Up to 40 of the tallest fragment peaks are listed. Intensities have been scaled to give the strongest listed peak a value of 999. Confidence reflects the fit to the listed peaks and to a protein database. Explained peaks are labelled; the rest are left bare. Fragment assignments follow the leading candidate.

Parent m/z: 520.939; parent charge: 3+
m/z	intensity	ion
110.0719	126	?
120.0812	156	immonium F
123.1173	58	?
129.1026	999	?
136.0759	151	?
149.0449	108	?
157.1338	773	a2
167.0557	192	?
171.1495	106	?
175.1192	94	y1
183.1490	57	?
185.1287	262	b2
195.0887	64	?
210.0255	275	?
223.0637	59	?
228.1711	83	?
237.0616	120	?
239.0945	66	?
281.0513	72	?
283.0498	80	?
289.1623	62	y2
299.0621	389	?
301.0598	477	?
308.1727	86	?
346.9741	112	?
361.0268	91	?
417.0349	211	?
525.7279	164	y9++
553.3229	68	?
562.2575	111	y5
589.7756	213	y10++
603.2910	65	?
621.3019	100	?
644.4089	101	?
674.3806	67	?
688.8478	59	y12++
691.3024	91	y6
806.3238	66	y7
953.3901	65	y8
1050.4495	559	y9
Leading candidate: AIVVKPFDEGSENR 0.99
Share of listed intensity explained: 38%; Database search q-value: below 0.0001; Protein match: 60S ribosomal protein L27 (Esi_0016_0132, D7FLL5); Measured neutral mass: 1559.795 Da; Stretches of unproven order: A1-I2, G10-E12

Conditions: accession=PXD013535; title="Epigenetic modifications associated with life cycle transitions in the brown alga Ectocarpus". Sample species: Ectocarpus siliculosus. Sample conditions: strain: Ec32; material: histones from isolated nuclei; extract: acid-extracted histones, SDS-PAGE gel band, protease digest. Proteolytic enzyme: trypsin. MS/MS on Q Exactive HF-X, fragmentation by HCD.